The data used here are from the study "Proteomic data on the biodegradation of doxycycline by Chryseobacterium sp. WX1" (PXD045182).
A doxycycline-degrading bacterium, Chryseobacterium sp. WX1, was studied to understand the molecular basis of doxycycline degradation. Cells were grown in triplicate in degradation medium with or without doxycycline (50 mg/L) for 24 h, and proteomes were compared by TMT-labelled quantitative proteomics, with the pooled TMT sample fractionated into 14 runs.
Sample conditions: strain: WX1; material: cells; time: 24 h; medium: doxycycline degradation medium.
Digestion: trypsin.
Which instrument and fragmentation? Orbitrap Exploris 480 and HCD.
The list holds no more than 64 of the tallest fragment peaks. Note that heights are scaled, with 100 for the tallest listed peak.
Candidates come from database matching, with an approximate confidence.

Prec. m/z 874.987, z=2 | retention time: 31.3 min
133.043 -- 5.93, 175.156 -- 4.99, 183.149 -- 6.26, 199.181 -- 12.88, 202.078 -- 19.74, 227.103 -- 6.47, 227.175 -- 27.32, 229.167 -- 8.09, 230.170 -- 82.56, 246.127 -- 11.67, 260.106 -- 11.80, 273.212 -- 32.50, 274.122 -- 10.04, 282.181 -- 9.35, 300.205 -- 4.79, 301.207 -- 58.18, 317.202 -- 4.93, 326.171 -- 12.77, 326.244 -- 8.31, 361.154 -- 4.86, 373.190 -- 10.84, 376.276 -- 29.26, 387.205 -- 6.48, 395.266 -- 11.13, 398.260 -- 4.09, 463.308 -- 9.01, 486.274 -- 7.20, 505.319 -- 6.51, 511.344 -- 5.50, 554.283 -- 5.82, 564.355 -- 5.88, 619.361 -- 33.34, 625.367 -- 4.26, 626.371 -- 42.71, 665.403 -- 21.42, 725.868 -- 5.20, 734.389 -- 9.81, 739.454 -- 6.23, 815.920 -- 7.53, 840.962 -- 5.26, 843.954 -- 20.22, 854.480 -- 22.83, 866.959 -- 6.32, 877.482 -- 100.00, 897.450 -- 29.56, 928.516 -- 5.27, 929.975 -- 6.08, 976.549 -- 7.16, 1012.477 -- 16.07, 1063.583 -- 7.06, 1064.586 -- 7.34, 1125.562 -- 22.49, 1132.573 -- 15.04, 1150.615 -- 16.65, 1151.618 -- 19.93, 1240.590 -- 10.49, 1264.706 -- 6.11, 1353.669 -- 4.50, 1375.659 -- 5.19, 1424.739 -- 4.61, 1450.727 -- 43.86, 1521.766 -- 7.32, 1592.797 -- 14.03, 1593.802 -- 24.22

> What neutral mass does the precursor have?
The expression (m/z − 1.00728) × 2 evaluates to 1747.959 Da.

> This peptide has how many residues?
14 residues long.

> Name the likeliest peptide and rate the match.
ILVC(cam)ISSVPDTTSK(tmt) (prob. 0.99)

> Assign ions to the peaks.
133.043 -> immonium C(cam) | 199.181 -> a2 | 227.175 -> b2 | 230.170 -> intact tag | 326.244 -> b3 | 361.154 -> C(cam)IS internal | 373.190 -> LVC(cam) internal | 376.276 -> y1 | 463.308 -> y2 | 486.274 -> b4 | 564.355 -> y3 | 665.403 -> y4 | 854.480 -> b8-H2O | 877.482 -> y6 | 976.549 -> y7 | 1063.583 -> y8 | 1064.586 -> y8 iso1 | 1150.615 -> y9 | 1151.618 -> y9 iso1

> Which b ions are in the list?
b2, b3 and b4.